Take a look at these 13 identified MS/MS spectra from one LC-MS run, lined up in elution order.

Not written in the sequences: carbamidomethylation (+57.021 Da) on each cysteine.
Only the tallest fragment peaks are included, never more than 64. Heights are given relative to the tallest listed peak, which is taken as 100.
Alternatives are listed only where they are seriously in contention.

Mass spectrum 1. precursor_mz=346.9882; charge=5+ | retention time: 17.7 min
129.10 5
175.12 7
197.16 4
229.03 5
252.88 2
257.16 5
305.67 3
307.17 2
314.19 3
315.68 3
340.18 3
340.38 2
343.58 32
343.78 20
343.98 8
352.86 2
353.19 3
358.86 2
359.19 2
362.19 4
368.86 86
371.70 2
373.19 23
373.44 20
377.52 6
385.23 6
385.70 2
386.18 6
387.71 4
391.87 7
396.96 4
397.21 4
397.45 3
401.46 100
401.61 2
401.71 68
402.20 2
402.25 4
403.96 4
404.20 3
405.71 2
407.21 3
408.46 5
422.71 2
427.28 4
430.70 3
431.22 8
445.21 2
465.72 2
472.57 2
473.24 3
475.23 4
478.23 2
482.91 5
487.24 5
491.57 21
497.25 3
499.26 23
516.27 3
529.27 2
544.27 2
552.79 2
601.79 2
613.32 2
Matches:
#1 KLGGRDSRSGSPMARR | 0.99
PTMs: none
Elemental formula: C68H123N29O22S
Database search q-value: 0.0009
Identified fragments:
mz,ion
175.12,y1+
305.67,b6-NH3++
307.17,y5-NH3++
314.19,y2-NH3+
315.68,y5++
343.58,precursor-NH3^5
343.78,precursor-NH3^5 isotope
343.98,precursor-NH3^5 2nd isotope
359.19,y6++
368.86,y10+++
385.23,y3-NH3+
386.18,int(GGRD)
387.71,y7++
402.25,y3+
407.21,y11+++
422.71,y8-NH3++
431.22,y8++
497.25,y14+++
499.26,b10-NH3++
516.27,y4-NH3+
544.27,y10-NH3++
552.79,y10++
601.79,y11-NH3++
613.32,y5-NH3+

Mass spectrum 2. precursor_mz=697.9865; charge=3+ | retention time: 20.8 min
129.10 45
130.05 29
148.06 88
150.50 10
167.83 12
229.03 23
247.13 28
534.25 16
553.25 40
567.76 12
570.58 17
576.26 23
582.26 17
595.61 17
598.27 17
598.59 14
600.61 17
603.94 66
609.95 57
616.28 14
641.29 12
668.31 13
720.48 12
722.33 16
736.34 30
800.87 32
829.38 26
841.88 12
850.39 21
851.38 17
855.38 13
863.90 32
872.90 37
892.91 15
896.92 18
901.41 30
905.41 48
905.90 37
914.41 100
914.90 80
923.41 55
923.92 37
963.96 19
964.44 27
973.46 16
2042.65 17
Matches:
#1 KSHRSYSCQVTHEGSTVE | 0.90
PTMs: only the fixed ones
Elemental formula: C85H134N28O32S
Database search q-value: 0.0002
Identified fragments:
mz,ion
130.05,y1-H2O+
148.06,y1+
247.13,y2+
567.76,b9++
736.34,b12++
800.87,b13++
829.38,b14++
863.90,b15-H2O++
872.90,b15++
914.41,b16-H2O++
914.90,b16-NH3++
923.41,b16++
963.96,b17-H2O++
964.44,b17-NH3++

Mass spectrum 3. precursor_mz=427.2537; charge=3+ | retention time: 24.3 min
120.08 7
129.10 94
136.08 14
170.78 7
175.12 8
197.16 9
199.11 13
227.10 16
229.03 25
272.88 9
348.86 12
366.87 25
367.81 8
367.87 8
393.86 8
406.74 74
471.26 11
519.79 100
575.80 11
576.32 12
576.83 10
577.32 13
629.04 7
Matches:
#1 KIPEPSPVTRR | 0.99
PTMs: none
Elemental formula: C56H98N18O16
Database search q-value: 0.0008
Identified fragments:
mz,ion
175.12,y1+
199.11,int(PE-CO)
227.10,int(PE)
406.74,y7++
471.26,y8++
519.79,y9++

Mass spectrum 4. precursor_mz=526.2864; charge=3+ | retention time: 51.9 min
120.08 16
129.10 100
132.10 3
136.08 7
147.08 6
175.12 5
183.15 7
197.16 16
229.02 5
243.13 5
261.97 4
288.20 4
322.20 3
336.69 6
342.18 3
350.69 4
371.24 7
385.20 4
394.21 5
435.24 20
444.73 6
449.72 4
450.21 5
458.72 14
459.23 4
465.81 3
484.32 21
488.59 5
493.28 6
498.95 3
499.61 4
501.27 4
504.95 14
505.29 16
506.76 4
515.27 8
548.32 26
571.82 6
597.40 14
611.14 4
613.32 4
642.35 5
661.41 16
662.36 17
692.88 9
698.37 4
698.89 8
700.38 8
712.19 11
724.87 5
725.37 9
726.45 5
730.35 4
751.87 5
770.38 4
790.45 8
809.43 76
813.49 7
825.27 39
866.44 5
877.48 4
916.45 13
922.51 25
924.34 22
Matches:
#1 KNRETASELLM(ox)RL | 0.99
PTMs: oxidation on M11
Elemental formula: C65H117N21O22S
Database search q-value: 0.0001
Identified fragments:
mz,ion
132.10,y1+
288.20,y2+
342.18,b6-NH3++
350.69,b6++
371.24,y3-CH4SO+
385.20,b7-H2O++
394.21,b7++
435.24,y3+
449.72,b8-H2O++
450.21,b8-NH3++
458.72,b8++
484.32,y4-CH4SO+
504.95,precursor-CH4SO+++
505.29,precursor-CH4SO+++ isotope
506.76,b9-NH3++
515.27,b9++
548.32,y4+
597.40,y5-CH4SO+
661.41,y5+
692.88,y12-CH4SO++
700.38,b6+
724.87,y12++
726.45,y6-CH4SO+
770.38,b7-NH3+
790.45,y6+
877.48,y7+
916.45,b8+

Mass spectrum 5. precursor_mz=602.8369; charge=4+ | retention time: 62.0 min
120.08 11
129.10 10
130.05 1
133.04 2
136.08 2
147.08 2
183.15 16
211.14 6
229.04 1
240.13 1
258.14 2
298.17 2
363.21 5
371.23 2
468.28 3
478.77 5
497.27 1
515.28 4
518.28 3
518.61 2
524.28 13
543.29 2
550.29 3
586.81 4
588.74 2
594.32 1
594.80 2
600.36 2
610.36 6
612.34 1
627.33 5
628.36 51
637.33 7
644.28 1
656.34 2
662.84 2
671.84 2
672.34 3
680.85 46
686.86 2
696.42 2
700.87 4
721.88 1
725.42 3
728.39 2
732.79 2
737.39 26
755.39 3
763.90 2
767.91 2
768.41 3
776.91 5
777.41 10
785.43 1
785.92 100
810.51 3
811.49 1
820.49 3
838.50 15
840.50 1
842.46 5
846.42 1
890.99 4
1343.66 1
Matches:
#1 KELGSLPLPLSTSEQRQQRLQ | 0.99
PTMs: none
Elemental formula: C103H178N32O34
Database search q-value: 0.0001
Identified fragments:
mz,ion
130.05,y1-NH3+
147.08,y1+
183.15,int(LP-CO)
211.14,int(LP)
240.13,b2-H2O+
258.14,b2+
298.17,int(SLP)
363.21,b7++
371.23,b3+
468.28,b9++
478.77,y7++
497.27,b5-H2O+
515.28,b5+
524.28,y13+++
543.29,y8++
586.81,y9++
610.36,b6-H2O+
628.36,b6+
637.33,y10++
671.84,y11-H2O++
680.85,y11++
725.42,b7+
728.39,y12-H2O++
737.39,y12++
776.91,y13-H2O++
777.41,y13-NH3++
785.92,y13++
810.51,a8+
820.49,b8-H2O+
838.50,b8+
842.46,y14++
890.99,y15++
1343.66,y11-NH3+

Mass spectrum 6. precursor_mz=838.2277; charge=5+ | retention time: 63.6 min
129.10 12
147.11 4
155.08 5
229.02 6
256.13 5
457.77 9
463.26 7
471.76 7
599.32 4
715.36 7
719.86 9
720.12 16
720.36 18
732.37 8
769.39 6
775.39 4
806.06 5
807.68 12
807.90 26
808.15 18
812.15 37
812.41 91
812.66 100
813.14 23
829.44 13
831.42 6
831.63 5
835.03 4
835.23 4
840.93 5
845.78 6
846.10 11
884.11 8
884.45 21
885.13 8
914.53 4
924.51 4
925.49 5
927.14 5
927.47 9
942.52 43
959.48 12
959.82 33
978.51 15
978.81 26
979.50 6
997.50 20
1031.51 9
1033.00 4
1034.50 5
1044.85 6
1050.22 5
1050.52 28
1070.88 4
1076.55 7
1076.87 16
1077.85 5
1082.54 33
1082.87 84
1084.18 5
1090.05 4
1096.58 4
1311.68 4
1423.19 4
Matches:
#1 KVKEESQLPGTGGPEDVLQPVQRAEAERPEEQAEASGLK | 0.90
PTMs: none
Elemental formula: C177H292N52O65
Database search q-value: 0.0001
Identified fragments:
mz,ion
129.10,y1-H2O+
147.11,y1+
256.13,int(PGT)
463.26,b8-NH3++
471.76,b8++
599.32,b11++
732.37,y20+++
769.39,b15++
812.41,b7-NH3+
829.44,b7+
845.78,y23+++
884.11,y24+++
884.45,y24+++ isotope
914.53,a8+
924.51,b8-H2O+
925.49,b8-NH3+
927.14,y25+++
927.47,y17-NH3++
942.52,b8+
959.48,y26+++
959.82,y26+++ isotope
997.50,y28+++
1082.54,y31+++
1082.87,y31+++ isotope
1096.58,b10+
1311.68,b13+

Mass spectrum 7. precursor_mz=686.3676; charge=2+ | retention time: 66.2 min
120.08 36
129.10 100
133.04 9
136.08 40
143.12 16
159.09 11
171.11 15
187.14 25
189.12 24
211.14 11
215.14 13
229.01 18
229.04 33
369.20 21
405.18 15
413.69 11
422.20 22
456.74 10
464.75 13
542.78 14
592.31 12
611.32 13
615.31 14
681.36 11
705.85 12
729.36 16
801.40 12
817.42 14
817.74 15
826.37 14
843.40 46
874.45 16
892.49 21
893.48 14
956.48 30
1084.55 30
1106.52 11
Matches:
#1 KM(ox)EPLNNLQVAV | 0.99
PTMs: oxidation on M2
Elemental formula: C59H102N16O19S
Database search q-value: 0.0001
Identified fragments:
mz,ion
171.11,y2-H2O+
189.12,y2+
405.18,b3+
413.69,b7-NH3++
422.20,b7++
542.78,b9++
592.31,b10++
615.31,b5+
729.36,b6+
826.37,b7-NH3+
843.40,b7+
892.49,b8-CH4SO+
956.48,b8+
1084.55,b9+

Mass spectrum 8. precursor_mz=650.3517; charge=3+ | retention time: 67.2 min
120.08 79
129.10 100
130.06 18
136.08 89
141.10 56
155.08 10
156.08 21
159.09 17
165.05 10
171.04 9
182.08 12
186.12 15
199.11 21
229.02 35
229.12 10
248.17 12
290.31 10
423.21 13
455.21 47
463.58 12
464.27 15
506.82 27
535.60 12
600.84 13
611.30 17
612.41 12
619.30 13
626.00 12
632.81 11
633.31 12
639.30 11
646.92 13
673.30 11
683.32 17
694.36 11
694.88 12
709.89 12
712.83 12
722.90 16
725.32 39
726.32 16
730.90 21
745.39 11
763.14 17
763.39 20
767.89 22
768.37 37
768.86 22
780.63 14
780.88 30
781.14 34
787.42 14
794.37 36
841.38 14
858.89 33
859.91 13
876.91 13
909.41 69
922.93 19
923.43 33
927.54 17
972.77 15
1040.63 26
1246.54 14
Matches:
#1 KIEIKLSDIPEGKNM(ox)AF | 0.90
PTMs: oxidation on M15
Elemental formula: C87H145N21O27S
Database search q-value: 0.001
Identified fragments:
mz,ion
120.08,F immonium
423.21,y8-CH4SO++
455.21,y8++
464.27,b8++
612.41,b5+
683.32,y6+
794.37,y7-H2O+
909.41,y8+
927.54,b8+
1040.63,b9+

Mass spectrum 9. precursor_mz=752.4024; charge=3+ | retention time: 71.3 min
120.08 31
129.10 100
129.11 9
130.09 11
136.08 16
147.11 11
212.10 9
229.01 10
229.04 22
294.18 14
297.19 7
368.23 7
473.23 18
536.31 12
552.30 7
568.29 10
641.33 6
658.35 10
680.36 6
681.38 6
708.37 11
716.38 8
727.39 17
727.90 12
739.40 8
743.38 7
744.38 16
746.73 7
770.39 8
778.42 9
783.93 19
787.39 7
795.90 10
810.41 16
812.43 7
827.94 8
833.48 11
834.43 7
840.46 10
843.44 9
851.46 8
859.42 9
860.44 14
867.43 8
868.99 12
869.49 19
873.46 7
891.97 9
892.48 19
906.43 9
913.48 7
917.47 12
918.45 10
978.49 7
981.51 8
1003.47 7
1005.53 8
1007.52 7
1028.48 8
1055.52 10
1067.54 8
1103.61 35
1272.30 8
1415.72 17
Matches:
#1 KTQDPAKAPNTPDILEIEFK | 0.90
PTMs: none
Elemental formula: C101H163N25O33
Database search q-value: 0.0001
Identified fragments:
mz,ion
120.08,F immonium
129.10,y1-H2O+
130.09,y1-NH3+
147.11,y1+
294.18,y2+
297.19,int(PAK)
473.23,b4+
536.31,y4+
552.30,y9++
568.29,b11-NH3++
641.33,b6+
681.38,int(PDILEI)
708.37,y12++
739.40,b14++
746.73,precursor-NH3+++
778.42,y6+
840.46,b8+
860.44,b16++
891.97,y16++
981.51,b18++
1055.52,y19-NH3++
1103.61,y9+
1415.72,y12+

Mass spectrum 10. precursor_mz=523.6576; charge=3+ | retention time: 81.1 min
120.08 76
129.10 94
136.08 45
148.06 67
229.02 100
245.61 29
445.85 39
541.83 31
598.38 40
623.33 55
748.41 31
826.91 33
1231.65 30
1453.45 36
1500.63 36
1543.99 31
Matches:
#1 KKADVEKVALLLLE | 0.90
PTMs: none
Elemental formula: C72H129N17O21
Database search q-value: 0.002
Identified fragments:
mz,ion
129.10,b2++
148.06,y1+
541.83,b10++
598.38,b11++

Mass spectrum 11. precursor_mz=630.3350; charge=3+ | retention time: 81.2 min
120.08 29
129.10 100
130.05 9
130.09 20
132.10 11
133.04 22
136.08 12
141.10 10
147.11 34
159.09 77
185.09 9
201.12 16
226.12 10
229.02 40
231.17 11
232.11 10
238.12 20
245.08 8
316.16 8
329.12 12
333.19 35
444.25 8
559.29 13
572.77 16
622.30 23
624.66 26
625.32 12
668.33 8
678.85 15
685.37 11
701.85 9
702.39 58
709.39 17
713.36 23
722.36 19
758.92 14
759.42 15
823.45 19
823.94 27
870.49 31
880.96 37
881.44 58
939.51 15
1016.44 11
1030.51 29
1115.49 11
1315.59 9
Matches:
#1 KDEVAARMNEVISLWK | 0.99
PTMs: none
Elemental formula: C83H137N23O25S
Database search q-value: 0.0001
Identified fragments:
mz,ion
129.10,y1-H2O+
130.09,y1-NH3+
147.11,y1+
159.09,W immonium
226.12,b2-H2O+
316.16,y2-NH3+
333.19,y2+
572.77,b10++
622.30,b11++
624.66,precursor-NH3+++
678.85,b12++
709.39,y12++
713.36,b13-H2O++
722.36,b13++
758.92,y13++
759.42,y13++ isotope
823.45,y14++
823.94,y14++ isotope
880.96,y15++
Probably mixed in: KNQALFPACVL, 2+, precursor 630.84. Ions: y1+ 132.10, y2+ 231.17, y5+ 559.29, b6+ 702.39, b8+ 870.49, b9+ 1030.51

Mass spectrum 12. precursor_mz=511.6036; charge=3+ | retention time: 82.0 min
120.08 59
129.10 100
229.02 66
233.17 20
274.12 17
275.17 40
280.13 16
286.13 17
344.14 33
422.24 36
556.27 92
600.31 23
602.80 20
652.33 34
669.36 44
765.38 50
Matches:
#1 KSPNELVDDLFKGA | 0.90
PTMs: none
Elemental formula: C68H109N17O23
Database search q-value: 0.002
Identified fragments:
mz,ion
120.08,F immonium
275.17,y3+
344.14,int(DDL)
422.24,y4+
556.27,b5+
652.33,b6-NH3+
669.36,b6+

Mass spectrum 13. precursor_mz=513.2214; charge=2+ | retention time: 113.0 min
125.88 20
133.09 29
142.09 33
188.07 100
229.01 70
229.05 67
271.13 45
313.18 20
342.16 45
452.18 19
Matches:
#1 (ac)-VEAFCATW | 0.90
PTMs: acetylation on the N-terminus
Elemental formula: C47H64N10O14S
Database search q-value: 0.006
Identified fragments:
mz,ion
142.09,b1+
271.13,b2+
342.16,b3+

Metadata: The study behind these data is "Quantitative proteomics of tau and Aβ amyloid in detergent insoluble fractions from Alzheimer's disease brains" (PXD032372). Sample from Homo sapiens. The sample: material: frontal cortex; clinical group: Alzheimer's disease. Peptides were generated by digestion with Lys-N. These are HCD spectra acquired on Orbitrap Eclipse.